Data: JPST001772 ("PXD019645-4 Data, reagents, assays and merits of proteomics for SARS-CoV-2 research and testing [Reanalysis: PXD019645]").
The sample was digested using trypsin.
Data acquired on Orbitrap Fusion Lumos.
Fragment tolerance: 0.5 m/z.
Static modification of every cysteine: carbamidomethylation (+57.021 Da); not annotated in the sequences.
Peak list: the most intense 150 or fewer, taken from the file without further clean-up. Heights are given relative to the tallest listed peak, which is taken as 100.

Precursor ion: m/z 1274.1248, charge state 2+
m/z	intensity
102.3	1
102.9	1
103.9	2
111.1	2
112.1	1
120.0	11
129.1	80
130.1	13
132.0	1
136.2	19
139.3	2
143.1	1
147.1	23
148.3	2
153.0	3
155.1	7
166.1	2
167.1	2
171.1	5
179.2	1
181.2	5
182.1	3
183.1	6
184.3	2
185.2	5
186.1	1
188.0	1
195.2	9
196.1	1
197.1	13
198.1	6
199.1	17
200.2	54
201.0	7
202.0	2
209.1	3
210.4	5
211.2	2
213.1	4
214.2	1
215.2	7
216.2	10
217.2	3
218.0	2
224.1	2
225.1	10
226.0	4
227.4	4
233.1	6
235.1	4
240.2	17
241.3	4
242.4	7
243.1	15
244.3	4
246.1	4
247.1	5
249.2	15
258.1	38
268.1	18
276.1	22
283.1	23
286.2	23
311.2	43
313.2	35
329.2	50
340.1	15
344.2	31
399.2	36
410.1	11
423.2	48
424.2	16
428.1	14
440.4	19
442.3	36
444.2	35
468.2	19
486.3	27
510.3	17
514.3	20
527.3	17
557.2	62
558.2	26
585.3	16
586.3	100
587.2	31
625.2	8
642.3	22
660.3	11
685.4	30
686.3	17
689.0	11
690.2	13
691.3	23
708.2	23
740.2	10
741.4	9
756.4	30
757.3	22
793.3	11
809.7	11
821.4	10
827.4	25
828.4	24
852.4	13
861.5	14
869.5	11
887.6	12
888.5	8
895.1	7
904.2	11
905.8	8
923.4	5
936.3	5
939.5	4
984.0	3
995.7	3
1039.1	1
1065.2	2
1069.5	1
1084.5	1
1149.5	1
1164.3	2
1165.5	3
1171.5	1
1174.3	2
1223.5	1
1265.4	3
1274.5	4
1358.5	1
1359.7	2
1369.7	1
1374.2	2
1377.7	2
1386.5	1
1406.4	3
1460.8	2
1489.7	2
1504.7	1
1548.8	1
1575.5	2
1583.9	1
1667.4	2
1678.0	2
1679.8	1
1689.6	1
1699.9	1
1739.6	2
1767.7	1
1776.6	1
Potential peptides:
- AKELDPTNMTYITNQAAVYFEK (confidence 99%)
PTMs: none
Elemental formula: C114H175N27O37S
Calculated monoisotopic mass: 2546.2363 Da
Error: -0.5 ppm
Intensity explained: 45%
Measured neutral mass: 2546.235 Da
What each peak is:
m/z 120.0: immonium F
m/z 129.1: y1-H2O
m/z 136.2: immonium Y
m/z 147.1: y1
m/z 183.1: b2-NH3
m/z 200.2: b2
m/z 258.1: y2-H2O
m/z 276.1: y2
m/z 311.2: b3-H2O
m/z 329.2: b3
m/z 423.2: y3
m/z 442.3: b4
m/z 557.2: b5
m/z 558.2: b5 isotope
m/z 586.3: y4
m/z 587.2: y4 isotope
m/z 642.3: y11++
m/z 685.4: y5
m/z 686.3: y5 isotope
m/z 756.4: y6
m/z 827.4: y7
m/z 852.4: b8-NH3
m/z 869.5: b8
m/z 1069.5: y9